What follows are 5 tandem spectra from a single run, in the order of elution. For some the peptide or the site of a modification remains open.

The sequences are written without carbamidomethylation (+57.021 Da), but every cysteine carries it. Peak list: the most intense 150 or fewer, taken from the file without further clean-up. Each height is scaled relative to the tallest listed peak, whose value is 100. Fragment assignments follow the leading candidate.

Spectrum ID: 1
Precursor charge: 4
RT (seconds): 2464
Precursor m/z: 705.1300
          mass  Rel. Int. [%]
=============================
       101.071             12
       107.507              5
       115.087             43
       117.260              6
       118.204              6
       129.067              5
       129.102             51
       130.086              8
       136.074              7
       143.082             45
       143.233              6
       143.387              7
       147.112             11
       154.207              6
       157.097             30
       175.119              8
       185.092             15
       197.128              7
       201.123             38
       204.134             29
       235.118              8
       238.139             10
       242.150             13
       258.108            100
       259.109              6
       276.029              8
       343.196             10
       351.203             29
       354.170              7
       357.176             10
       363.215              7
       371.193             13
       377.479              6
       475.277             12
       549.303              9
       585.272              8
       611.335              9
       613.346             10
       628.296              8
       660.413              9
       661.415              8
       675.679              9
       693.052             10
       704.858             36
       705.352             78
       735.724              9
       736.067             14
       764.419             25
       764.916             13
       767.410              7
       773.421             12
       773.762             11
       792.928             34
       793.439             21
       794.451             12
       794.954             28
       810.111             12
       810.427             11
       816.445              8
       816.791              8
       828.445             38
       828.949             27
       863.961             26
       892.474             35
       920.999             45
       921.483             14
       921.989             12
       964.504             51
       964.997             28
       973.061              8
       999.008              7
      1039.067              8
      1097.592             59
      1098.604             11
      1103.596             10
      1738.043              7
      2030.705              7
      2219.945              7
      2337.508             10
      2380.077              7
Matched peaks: immonium Q = 101.07, a2 = 115.09, y1-H2O = 129.10, y1-NH3 = 130.09, b2 = 143.08, y1 = 147.11, y2 = 204.13, int. PH = 235.12, int. LQ = 242.15, b3 = 258.11, b3+i = 259.11, a4 = 343.20, y3 = 351.20, int. DLQ = 357.18, int. KPH = 363.22, b4 = 371.19, y11^2 = 549.30, y12^2 = 613.35, y6 = 660.41, y6+i = 661.42, y19^3 = 693.05, y20^3 = 736.07, y22^3 = 816.45, y24^3 = 892.47, y19^2 = 1039.07, y11 = 1097.59, y11+i = 1098.60, y20^2 = 1103.60
Top hit: AADLQLEMTQ[+0.9840]KPHKKPGPGEPLVFGK (doubtful); alternatively AADLQLEMTQKPHKKPGPGEPLVFGK selected as M+1 (doubtful); alternatively AADLQ[+0.9840]LEMTQKPHKKPGPGEPLVFGK (doubtful)

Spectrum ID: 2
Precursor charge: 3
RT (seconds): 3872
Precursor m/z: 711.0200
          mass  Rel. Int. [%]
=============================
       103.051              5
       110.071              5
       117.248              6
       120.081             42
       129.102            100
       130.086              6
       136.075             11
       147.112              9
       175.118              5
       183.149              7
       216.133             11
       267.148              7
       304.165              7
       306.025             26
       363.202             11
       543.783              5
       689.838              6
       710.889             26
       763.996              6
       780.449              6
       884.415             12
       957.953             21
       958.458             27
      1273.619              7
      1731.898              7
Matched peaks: immonium F = 120.08, y1-H2O = 129.10, y1-NH3 = 130.09, y1 = 147.11, b2 = 216.13, b3 = 363.20, b11-H2O^2 = 689.84, y14^2 = 884.42, y15^2 = 957.95, y15^2+i = 958.46
Top hit: SKFFIEEMIRDLCQADK selected as M+1 (fairly confident)
PTMs: only the fixed ones
Molecular formula: C93H148N24O29S2

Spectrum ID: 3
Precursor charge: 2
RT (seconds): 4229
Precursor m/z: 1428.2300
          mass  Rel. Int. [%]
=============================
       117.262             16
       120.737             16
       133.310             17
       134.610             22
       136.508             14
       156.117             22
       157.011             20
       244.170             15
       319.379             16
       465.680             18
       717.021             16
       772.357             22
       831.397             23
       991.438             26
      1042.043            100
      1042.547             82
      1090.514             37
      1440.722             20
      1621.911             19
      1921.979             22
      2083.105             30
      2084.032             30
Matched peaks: b7 = 772.36, y8 = 831.40, y9 = 991.44, y20^2 = 1042.04, y20^2+i = 1042.55, y10 = 1090.51, y20 = 2083.11
Top hit: LQAEGCLPPSLTSVVVIVCGGNNINSR selected as M+1 (tentative)

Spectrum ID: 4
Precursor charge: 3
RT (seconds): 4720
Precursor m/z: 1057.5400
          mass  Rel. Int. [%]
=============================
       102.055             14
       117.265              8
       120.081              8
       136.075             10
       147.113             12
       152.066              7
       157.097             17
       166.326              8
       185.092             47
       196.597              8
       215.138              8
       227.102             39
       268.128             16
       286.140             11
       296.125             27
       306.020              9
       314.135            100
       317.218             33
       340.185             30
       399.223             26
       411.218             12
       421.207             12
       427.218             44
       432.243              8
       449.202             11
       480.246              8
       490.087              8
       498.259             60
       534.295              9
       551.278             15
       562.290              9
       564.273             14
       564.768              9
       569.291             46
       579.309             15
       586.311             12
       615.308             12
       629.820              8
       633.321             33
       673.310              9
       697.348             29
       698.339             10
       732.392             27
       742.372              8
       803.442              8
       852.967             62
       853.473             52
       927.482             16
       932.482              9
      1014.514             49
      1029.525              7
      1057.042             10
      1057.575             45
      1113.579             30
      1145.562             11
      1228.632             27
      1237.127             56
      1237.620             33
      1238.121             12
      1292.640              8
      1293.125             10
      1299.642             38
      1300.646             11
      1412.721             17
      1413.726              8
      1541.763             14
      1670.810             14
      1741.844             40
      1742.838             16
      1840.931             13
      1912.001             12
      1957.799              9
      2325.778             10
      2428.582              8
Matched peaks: immonium E = 102.06, immonium F = 120.08, immonium Y = 136.08, y1 = 147.11, a2 = 157.10, b2 = 185.09, int. PE = 227.10, a3 = 286.14, b3-H2O = 296.13, b3 = 314.14, y3 = 317.22, int. PEL = 340.19, a4 = 399.22, b4 = 427.22, y4 = 432.24, int. PSTY = 449.20, b5-H2O = 480.25, b5 = 498.26, b6-H2O = 551.28, y5-NH3 = 562.29, b6 = 569.29, y5 = 579.31, int. PSTYLA = 633.32, b7 = 697.35, y6 = 742.37, y8 = 927.48, y9 = 1014.51, y10 = 1113.58, b11 = 1145.56, y11 = 1228.63, y23^2 = 1237.13, y23^2+i = 1237.62, y23^2+2i = 1238.12, y24-NH3^2 = 1292.64, y12 = 1299.64, y12+i = 1300.65, y13 = 1412.72, y13+i = 1413.73, y14 = 1541.76, y15 = 1670.81, y16 = 1741.84, y16+i = 1742.84, y17 = 1840.93, y18 = 1912.00
Top hit: SPELAAQPSTYLAVAEELADVSGKYFDGLK selected as M+1 (confident)
PTMs: none
Molecular formula: C143H221N33O48

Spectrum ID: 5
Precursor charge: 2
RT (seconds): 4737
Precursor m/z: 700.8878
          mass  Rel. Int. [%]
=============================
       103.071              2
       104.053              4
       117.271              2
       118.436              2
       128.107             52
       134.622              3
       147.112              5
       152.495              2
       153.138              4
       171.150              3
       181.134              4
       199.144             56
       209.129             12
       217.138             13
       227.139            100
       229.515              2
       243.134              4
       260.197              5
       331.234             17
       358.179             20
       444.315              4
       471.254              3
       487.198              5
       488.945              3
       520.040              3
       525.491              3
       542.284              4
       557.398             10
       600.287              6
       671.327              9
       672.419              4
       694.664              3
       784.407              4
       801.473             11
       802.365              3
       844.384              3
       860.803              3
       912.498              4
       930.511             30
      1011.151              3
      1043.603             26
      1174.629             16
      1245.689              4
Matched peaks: immonium M = 104.05, a1 = 128.11, y1 = 147.11, a2 = 199.14, b2-H2O = 209.13, b2 = 227.14, int. LE = 243.13, y2 = 260.20, y3 = 331.23, b3 = 358.18, y4 = 444.32, b4 = 471.25, y5 = 557.40, y6 = 672.42, y7 = 801.47, b7 = 844.38, y8-H2O = 912.50, y8 = 930.51, y9 = 1043.60, y10 = 1174.63, y11 = 1245.69
Top hit: [+42.0106]-LAMLEEDLLALK (fairly confident)
PTMs: acetylation on the N-terminus
Molecular formula: C63H109N13O20S
Mass error: -1.6 ppm

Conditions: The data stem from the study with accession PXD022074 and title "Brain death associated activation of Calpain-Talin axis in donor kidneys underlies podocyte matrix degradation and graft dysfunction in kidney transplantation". Source organism: Homo sapiens. Recorded for this sample: run type: fraction series; material: kidney cortex biopsy, pooled; fraction: gel slice 16. Proteolysis: trypsin. Spectrometer: Q Exactive HF.